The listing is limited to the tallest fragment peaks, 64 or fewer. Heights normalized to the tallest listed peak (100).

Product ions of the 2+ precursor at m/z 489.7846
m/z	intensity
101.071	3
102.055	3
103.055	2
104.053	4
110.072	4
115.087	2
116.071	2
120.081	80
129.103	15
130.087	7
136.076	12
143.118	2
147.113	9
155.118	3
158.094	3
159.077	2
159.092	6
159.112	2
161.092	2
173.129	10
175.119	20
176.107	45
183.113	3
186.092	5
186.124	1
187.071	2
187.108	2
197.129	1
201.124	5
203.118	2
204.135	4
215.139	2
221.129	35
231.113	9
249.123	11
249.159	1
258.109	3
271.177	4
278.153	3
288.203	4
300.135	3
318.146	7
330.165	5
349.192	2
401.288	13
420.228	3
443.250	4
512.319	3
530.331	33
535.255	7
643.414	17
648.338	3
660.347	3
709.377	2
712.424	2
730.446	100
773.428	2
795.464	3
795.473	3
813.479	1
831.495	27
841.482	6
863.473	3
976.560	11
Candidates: {"FTSIELIR": 0.99}
Precursor error: +0.1 ppm
Backbone bonds with an ion: 7 of 7
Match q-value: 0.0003
From protein: Proteasome regulatory non-ATP-ase subunit 5 (Tb10.70.6360, Q38C86)
Position in protein: 334-341
Neutral mass: 977.555 Da
Annotation:
102.055  imm(E)
120.081  imm(F)
158.094  y1-NH3
173.129  internal-SI-CO
175.119  y1
183.113  internal-SI-H2O
201.124  internal-SI
221.129  a2
231.113  b2-H2O
249.123  b2
271.177  y2-NH3
288.203  y2
318.146  b3-H2O
330.165  internal-SIE
401.288  y3
443.250  internal-SIEL
512.319  y4-H2O
530.331  y4
643.414  y5
730.446  y6
813.479  y7-H2O
831.495  y7

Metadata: Sampled organism(s): Trypanosoma brucei. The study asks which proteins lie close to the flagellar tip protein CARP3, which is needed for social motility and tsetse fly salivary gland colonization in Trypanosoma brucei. Sample conditions: material: cells; time: bloodstream form. The proteins had been digested by trypsin. The instrument was Q Exactive. Where isotope peaks gave a fragment's charge, it was converted to its singly charged m/z.